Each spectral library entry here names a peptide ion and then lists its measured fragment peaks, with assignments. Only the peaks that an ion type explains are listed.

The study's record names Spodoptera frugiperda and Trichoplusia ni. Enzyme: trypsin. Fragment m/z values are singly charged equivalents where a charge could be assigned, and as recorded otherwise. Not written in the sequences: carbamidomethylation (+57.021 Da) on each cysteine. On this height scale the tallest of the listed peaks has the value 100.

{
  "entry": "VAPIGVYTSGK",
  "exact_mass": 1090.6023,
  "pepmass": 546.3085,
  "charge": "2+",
  "ms2": [[129.1024, 22, "y1-H2O+"], [130.0865, 9, "y1-NH3+"], [136.0758, 18, "imm(Y)"], [143.1180, 31, "a2+"], [147.1128, 15, "y1+"], [171.1129, 19, "b2+"], [186.1237, 5, "y2-H2O+"], [204.1343, 13, "y2+"], [268.1667, 21, "b3+"], [291.1662, 25, "y3+"], [320.1596, 6, "internal-GVY"], [367.2339, 8, "internal-PIGV"], [392.2137, 25, "y4+"], [421.2092, 4, "internal-GVYT"], [537.2623, 5, "y5-H2O+"], [555.2774, 26, "y5+"], [654.3451, 6, "y6+"], [693.3573, 5, "y7-H2O+"], [711.3669, 100, "y7+"], [824.4506, 33, "y8+"], [921.5044, 34, "y9+"]]
}
Probability: 0.99